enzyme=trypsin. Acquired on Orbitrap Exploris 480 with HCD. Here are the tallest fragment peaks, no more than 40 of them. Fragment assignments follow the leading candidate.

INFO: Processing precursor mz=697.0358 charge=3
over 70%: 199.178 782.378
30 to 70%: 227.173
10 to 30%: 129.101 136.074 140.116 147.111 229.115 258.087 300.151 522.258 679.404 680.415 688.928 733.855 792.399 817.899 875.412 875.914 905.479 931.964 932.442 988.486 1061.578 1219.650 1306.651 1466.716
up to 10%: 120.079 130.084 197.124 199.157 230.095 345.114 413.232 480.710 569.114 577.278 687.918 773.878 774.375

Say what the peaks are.
147.111 y1; 577.278 y5; 792.399 y7; 905.479 y8; 1061.578 y10; 1219.650 y12; 1306.651 y13; 1466.716 y14; 733.855 y14++; 782.378 y15++; 817.899 y16++; 875.412 y17++; 931.964 y18++; 988.486 y19++; 227.173 b2; 129.101 y1-H2O; 130.084 y1-NH3; 773.878 y15-NH3++; 199.178 a2; 229.115 internal LD; 230.095 internal PC[Carbamidomethyl]-CO; 258.087 internal PC[Carbamidomethyl]; 300.151 internal LDA; 774.375 y15-NH3++ isotope; 875.914 y17++ isotope

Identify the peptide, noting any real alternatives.
ILLDAPC[Carbamidomethyl]SGTGVISKDESVK
Conf.: very high, 99%

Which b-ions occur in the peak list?
b2.

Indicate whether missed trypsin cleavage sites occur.
1 altogether: after K15.

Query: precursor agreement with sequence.
We calculate m/z 697.0330, so the error is +4.0 ppm.